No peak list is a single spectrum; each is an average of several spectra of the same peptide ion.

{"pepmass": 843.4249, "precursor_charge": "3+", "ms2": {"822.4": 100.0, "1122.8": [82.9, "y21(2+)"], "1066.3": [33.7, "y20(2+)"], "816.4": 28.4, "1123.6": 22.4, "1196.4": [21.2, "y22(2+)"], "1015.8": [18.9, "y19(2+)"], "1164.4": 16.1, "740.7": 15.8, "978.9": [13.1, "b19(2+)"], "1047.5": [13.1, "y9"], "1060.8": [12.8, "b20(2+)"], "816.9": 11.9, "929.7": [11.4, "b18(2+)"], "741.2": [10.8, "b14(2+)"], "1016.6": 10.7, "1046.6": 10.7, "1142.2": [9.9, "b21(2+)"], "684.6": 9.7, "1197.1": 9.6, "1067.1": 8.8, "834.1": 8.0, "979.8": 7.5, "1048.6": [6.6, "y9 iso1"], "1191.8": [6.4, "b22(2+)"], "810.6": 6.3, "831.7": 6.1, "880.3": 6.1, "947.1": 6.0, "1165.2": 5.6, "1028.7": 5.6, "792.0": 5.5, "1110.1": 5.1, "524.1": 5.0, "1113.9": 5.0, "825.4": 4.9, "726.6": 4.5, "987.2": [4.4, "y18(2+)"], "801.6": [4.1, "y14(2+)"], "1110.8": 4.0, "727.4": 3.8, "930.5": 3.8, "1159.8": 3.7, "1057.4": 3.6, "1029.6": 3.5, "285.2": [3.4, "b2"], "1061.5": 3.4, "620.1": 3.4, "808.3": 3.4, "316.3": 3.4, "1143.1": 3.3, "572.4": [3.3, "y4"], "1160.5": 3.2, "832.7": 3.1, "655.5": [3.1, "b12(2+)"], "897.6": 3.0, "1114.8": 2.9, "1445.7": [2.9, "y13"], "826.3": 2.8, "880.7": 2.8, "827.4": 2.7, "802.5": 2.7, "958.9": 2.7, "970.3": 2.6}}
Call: HM[+15.9949]LTGGSNIRPEATGYGVVYYVK
How sure: 0.99
Alternatives: none in contention
PTMs: oxidation on M2
Formula: C113H174N30O34S
Intensity explained: 40%
Backbone bonds with an ion: 14 of 22
Protein: NADP-specific glutamate dehydrogenase (gdh1, P78804)
Position in protein: 183-205
Stretches of unproven order: G6-I9, P11-E12, A13-T14, G15-V18

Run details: Sample origin: Schizosaccharomyces pombe. Frag. method: CID. MS2 resolution: low (0.5 m/z tolerance).